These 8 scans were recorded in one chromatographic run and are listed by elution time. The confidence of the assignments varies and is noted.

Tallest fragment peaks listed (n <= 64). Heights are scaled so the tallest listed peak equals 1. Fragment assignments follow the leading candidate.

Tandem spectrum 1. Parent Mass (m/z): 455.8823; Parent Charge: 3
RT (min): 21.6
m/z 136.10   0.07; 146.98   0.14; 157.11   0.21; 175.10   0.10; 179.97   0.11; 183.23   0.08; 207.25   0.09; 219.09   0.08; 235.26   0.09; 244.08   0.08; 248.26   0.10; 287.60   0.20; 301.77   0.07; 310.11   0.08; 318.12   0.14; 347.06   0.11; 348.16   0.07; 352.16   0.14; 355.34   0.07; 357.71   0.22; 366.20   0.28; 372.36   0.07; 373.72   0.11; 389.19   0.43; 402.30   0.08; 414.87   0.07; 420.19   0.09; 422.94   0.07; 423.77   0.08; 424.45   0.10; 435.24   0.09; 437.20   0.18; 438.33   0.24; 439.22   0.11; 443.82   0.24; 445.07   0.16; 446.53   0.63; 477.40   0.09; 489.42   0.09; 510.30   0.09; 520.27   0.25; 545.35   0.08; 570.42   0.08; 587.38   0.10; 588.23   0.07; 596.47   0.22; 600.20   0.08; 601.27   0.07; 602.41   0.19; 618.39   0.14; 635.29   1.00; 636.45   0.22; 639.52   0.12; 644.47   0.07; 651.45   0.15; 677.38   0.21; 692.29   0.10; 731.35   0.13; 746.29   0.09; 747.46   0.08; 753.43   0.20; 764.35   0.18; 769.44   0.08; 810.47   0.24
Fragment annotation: [(389.19, "y3"), (520.27, "y4"), (635.29, "y5"), (318.12, "y5++"), (764.35, "y6"), (596.47, "y9++"), (175.10, "b2"), (602.41, "b5"), (301.77, "b5++"), (731.35, "b6"), (366.20, "b6++"), (423.77, "b7++"), (489.42, "b8++"), (157.11, "b2-H2O"), (414.87, "b7-H2O++"), (636.45, "y5 iso1")]
Ranked matches: {"SSK[Carbamidomethyl]ELEDMNQK": "55%", "SSKE[Carbamidomethyl]LEDMNQK": "20%"}
The site of the modification is ambiguous.

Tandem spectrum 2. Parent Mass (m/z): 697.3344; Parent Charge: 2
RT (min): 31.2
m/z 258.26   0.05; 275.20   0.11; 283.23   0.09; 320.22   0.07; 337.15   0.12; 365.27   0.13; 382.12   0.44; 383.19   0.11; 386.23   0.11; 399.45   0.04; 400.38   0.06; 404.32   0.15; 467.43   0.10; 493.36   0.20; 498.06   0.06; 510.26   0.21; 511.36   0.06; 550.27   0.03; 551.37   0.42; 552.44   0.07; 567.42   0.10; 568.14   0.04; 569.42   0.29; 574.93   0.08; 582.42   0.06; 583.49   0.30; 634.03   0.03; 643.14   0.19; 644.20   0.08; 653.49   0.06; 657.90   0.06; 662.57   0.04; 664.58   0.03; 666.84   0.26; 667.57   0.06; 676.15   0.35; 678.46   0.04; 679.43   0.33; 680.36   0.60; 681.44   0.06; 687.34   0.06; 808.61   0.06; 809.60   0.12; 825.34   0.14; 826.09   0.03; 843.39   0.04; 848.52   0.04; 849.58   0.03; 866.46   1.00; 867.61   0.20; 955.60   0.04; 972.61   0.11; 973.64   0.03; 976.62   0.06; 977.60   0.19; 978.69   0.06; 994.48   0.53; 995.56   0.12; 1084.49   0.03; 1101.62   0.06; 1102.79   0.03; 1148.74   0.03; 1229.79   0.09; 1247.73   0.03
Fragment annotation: [(275.20, "y2"), (404.32, "y3"), (551.37, "y4"), (680.36, "y5"), (809.60, "y6"), (866.46, "y7"), (994.48, "y8"), (583.49, "y9++"), (400.38, "b3"), (843.39, "b7"), (258.26, "y2-NH3"), (386.23, "y3-H2O"), (848.52, "y7-H2O"), (976.62, "y8-H2O"), (510.26, "b4-H2O"), (567.42, "b5-H2O"), (825.34, "b7-H2O"), (1101.62, "b9-H2O"), (552.44, "y4 iso1"), (681.44, "y5 iso1"), (867.61, "y7 iso1"), (995.56, "y8 iso1"), (1102.79, "b9-H2O iso1")]
Ranked matches: {"EVK[Carbamyl]QGEEFEQK": "90%"}
Bond coverage: 8 of 10 | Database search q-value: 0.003 | Protein's organism: Mus musculus

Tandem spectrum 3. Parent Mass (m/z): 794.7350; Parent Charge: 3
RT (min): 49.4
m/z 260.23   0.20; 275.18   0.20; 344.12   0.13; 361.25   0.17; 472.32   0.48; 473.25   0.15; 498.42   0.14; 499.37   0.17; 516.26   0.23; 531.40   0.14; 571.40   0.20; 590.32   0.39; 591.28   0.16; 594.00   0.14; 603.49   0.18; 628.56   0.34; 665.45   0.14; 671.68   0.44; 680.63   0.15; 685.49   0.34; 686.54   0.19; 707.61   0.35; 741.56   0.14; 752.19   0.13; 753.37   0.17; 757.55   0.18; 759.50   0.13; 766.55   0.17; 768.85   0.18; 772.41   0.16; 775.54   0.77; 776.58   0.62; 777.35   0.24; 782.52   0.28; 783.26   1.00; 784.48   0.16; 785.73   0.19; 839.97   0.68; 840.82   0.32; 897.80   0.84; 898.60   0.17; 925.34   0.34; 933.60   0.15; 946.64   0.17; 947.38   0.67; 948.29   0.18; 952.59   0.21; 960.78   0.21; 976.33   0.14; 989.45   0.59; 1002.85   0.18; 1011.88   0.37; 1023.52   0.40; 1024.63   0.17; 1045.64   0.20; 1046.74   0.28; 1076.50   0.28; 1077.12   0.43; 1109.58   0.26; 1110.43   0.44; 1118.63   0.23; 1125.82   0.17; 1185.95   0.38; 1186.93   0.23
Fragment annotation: [(275.18, "y2"), (516.26, "y4"), (960.78, "y8"), (671.68, "y11++"), (775.54, "y13++"), (839.97, "y14++"), (897.80, "y15++"), (947.38, "y16++"), (1011.88, "y17++"), (1077.12, "y18++"), (752.19, "y19+++"), (361.25, "b3"), (499.37, "y4-NH3"), (344.12, "b3-NH3"), (1023.52, "b9-H2O"), (590.32, "b10-H2O++"), (753.37, "b13-H2O++"), (1045.64, "b18-H2O++"), (1109.58, "b19-H2O++"), (1118.63, "b19++ or y19-H2O++"), (1024.63, "b9-H2O iso1")]
Ranked matches: {"QTMQ[Deamidated]VDEHARPQTTLEQLQK": "35%", "QTMQVDEHARPQTTLEQLQK via the M+1 peak": "25%", "QTMQVDEHARPQ[Deamidated]TTLEQLQK": "20%"}

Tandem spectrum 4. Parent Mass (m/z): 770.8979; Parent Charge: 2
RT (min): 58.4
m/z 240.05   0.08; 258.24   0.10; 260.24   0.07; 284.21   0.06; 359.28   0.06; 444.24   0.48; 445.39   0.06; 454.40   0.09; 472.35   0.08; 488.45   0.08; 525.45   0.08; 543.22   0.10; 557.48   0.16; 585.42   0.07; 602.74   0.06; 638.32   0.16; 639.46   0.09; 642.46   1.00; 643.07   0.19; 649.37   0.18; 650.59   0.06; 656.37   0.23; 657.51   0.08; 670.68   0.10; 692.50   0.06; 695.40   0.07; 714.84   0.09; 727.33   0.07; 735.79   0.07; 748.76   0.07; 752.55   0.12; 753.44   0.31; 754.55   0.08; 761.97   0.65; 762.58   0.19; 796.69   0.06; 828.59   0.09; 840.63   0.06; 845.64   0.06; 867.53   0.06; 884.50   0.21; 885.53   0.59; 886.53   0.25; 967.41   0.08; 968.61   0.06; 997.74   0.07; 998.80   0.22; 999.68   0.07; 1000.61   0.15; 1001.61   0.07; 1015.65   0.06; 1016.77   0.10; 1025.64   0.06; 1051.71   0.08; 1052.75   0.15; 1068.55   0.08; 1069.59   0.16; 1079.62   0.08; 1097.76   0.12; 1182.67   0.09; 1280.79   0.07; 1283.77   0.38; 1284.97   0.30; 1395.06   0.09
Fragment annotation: none
Ranked matches: unidentified

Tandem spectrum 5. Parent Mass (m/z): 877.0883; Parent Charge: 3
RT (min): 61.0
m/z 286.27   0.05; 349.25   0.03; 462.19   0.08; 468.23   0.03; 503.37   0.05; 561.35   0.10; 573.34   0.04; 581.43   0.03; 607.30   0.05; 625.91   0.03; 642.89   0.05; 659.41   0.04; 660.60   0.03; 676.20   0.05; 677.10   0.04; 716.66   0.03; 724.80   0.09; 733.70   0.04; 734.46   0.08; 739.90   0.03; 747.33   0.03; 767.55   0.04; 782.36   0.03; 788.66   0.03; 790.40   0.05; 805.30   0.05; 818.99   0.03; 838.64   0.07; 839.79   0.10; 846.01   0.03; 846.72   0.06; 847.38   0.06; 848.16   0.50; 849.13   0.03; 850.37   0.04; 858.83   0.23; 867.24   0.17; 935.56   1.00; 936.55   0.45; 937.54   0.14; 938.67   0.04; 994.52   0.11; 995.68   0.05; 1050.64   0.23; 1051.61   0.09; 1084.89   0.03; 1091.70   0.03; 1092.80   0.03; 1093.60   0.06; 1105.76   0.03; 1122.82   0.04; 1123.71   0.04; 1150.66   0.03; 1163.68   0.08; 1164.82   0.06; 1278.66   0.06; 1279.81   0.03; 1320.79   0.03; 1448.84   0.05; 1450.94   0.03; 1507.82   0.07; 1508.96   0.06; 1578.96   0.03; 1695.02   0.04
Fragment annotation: [(349.25, "y3"), (462.19, "y4"), (561.35, "y5"), (935.56, "y8"), (1050.64, "y9"), (1163.68, "y10"), (1278.66, "y11"), (1507.82, "y14"), (1093.60, "y19++"), (1150.66, "y20++"), (581.43, "b5"), (848.16, "b15++"), (724.80, "b13-H2O++"), (839.79, "b15-NH3++"), (936.55, "y8 iso1"), (1051.61, "y9 iso1"), (1164.82, "y10 iso1"), (1279.81, "y11 iso1"), (1508.96, "y14 iso1")]
Ranked matches: {"TDLNHENLK[Carbamidomethyl]GGDDLDPNYVLSSR": "55%", "TDLNHENLKGGD[Carbamidomethyl]DLDPNYVLSSR": "5%", "TDLNHE[Carbamidomethyl]NLKGGDDLDPNYVLSSR": "5%", "TDLNH[Carbamidomethyl]ENLKGGDDLDPNYVLSSR": "5%"}
The site of the modification is ambiguous.

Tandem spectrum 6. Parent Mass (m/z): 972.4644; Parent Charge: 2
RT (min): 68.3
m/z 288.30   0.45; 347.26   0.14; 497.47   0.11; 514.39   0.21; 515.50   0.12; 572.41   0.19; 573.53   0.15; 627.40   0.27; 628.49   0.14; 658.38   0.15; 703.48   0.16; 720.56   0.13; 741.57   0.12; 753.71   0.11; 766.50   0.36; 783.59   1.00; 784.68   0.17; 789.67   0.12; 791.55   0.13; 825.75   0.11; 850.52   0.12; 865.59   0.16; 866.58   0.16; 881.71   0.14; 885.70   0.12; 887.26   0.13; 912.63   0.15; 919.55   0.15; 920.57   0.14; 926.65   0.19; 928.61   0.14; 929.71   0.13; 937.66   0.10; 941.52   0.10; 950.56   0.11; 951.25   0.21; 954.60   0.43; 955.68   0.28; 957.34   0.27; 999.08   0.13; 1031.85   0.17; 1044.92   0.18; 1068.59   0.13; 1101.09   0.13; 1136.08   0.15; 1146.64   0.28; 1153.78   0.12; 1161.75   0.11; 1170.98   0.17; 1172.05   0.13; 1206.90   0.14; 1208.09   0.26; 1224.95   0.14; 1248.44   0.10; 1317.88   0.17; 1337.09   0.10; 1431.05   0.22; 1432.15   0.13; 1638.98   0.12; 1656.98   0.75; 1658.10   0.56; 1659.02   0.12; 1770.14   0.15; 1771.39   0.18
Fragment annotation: [(288.30, "y2"), (514.39, "y4"), (627.40, "y5"), (783.59, "y6"), (1224.95, "y9"), (741.57, "y11++"), (720.56, "b6"), (1656.98, "b13"), (885.70, "b14++"), (766.50, "y6-NH3"), (703.48, "b6-NH3"), (866.58, "b7-NH3"), (628.49, "y5 iso1"), (784.68, "y6 iso1"), (1658.10, "b13 iso1")]
Ranked matches: {"[Carbamidomethyl]-GYNAQEYYDRIPELR": "65%"}

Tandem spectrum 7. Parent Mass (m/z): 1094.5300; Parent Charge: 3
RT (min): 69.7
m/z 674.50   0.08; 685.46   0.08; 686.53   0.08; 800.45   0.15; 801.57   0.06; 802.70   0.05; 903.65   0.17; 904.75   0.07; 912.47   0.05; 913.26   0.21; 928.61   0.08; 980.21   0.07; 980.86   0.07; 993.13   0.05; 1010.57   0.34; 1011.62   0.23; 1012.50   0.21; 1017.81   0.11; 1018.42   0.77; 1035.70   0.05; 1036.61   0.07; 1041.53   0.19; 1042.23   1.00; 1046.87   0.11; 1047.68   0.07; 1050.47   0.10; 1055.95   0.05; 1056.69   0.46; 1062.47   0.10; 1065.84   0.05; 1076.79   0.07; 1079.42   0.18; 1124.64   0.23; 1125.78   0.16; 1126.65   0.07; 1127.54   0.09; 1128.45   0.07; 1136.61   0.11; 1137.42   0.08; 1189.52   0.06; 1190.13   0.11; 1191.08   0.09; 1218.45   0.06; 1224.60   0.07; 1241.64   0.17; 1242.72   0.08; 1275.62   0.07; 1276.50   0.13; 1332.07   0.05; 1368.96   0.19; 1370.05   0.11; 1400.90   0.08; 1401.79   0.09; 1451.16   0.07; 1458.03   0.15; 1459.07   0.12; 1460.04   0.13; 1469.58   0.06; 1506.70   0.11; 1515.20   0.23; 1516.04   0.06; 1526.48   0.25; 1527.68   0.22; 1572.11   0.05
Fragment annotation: [(800.45, "y7"), (1010.57, "y9"), (1124.64, "y10"), (1458.03, "y13"), (928.61, "y16++"), (1035.70, "y18++"), (1190.13, "y21++"), (1276.50, "y23++"), (1018.42, "y27+++"), (903.65, "b8"), (1079.42, "b19++"), (1136.61, "b20++"), (1241.64, "b22++"), (1515.20, "b27++"), (685.46, "y6-H2O"), (801.57, "y7 iso1"), (904.75, "b8 iso1"), (1011.62, "y9 iso1"), (1125.78, "y10 iso1"), (1459.07, "y13 iso1")]
Ranked matches: {"TKPFAWGDGN[Deamidated]HTLFHNPHVNPLPTGYEHP": "40%", "TKPFAWGDGNHTLFHNPHVN[Deamidated]PLPTGYEHP": "20%", "TKPFAWGDGNHTLFHN[Deamidated]PHVNPLPTGYEHP": "15%", "TKPFAWGDGNHTLFHNPHVNPLPTGYEHP via the M+1 peak": "10%"}
Protein's organism: Mus musculus

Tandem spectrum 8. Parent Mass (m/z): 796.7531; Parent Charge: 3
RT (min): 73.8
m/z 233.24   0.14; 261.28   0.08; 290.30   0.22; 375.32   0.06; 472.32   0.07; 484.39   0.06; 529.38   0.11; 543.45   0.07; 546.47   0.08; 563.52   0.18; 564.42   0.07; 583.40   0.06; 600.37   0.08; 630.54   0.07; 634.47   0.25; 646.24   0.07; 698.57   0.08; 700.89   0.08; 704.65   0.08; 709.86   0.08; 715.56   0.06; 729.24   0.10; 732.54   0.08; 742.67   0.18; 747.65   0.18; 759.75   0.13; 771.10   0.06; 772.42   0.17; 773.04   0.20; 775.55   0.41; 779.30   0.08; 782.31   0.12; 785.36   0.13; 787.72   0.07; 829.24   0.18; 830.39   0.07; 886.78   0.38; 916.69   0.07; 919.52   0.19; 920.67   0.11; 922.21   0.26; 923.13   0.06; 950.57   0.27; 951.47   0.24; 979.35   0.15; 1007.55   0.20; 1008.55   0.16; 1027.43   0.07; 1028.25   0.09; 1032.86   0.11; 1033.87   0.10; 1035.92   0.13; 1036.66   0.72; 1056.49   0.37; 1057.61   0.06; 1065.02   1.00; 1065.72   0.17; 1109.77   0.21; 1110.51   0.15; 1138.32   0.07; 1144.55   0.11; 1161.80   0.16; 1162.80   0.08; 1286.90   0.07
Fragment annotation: [(742.67, "y6"), (1056.49, "y9"), (1286.90, "y11"), (700.89, "y12++"), (729.24, "y13++"), (772.42, "y14++"), (829.24, "y15++"), (886.78, "y16++"), (922.21, "y17++"), (950.57, "y18++"), (1007.55, "y19++"), (1065.02, "y20++"), (1138.32, "y21++"), (261.28, "b2"), (375.32, "b3"), (546.47, "b5"), (472.32, "b4-NH3"), (600.37, "b6-NH3"), (779.30, "b15-H2O++"), (233.24, "a2"), (1057.61, "y9 iso1")]
Ranked matches: {"IFNNGADLSGITEENAPLK[Carbamidomethyl]LSK": "55%", "IFNNGADLSGITEE[Carbamidomethyl]NAPLKLSK": "5%", "IFNNGADLSGITEENAPLKLSK[Carbamidomethyl]": "5%"}
The site of the modification is ambiguous.

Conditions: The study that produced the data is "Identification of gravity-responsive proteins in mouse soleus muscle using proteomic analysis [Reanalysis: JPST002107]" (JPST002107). Organism: Mus musculus. Protease for the digest: trypsin. Peptides were fragmented with CID and the spectra were recorded on LTQ Orbitrap Elite. The fragment scans are low resolution (about ±0.5 m/z).